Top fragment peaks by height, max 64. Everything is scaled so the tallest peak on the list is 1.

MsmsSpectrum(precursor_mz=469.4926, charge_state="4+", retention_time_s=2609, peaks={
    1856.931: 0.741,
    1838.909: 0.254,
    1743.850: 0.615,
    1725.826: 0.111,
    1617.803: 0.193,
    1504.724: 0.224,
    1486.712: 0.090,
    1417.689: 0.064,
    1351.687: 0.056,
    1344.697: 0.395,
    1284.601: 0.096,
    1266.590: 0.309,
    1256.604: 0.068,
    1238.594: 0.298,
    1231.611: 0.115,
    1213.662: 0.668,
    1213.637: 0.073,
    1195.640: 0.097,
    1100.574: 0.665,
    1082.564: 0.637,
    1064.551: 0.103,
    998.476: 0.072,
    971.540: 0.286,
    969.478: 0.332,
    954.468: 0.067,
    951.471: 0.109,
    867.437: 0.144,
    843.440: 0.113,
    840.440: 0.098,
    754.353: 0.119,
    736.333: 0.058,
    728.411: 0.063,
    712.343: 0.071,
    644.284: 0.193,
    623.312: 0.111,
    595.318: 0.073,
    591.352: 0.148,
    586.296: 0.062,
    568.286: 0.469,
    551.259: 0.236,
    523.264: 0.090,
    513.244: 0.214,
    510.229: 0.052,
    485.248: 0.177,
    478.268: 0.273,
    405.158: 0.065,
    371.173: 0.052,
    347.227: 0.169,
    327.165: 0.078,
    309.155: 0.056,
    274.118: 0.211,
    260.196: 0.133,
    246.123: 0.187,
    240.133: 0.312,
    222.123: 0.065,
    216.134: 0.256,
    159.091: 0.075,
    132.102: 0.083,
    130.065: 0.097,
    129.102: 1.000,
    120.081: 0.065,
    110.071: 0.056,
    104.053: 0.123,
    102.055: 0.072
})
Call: EKSWMLEKDHLMSKI
How sure: very strong
Calculated monoisotopic mass: 1873.9430 Da; Explained intensity: 55%; Cleavages seen: 12 of 14; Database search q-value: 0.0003; Protein's organism: Bos taurus; Measured neutral mass: 1873.941 Da; Order taken from the database: E1-K2, S3-W4
Peaks accounted for:
m/z 1213.66: y10
m/z 1100.57: y9
m/z 1082.56: y9-18
m/z 1743.85: b14
m/z 1344.70: y11
m/z 240.13: b2-18
m/z 1266.59: b10-18
m/z 971.54: y8
m/z 478.27: y4
m/z 216.13: internal-KS
m/z 513.24: b4-18
m/z 274.12: internal-SW
m/z 644.28: b5-18
m/z 1617.80: y13
m/z 246.12: internal-SW-28
m/z 347.23: y3
m/z 591.35: y5
m/z 260.20: y2
m/z 104.05: immonium M
m/z 843.44: y7
m/z 1725.83: b14-18
m/z 1195.64: y10-18
m/z 1284.60: b10
m/z 132.10: y1
m/z 327.17: b3-18
m/z 159.09: immonium W
m/z 102.06: a1
m/z 1256.60: a10
m/z 405.16: internal-SWM
m/z 728.41: y6
m/z 110.07: immonium H
m/z 510.23: internal-EKDH

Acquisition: The biological source of the sample is Bos taurus. Enzyme field: none; sample not digested.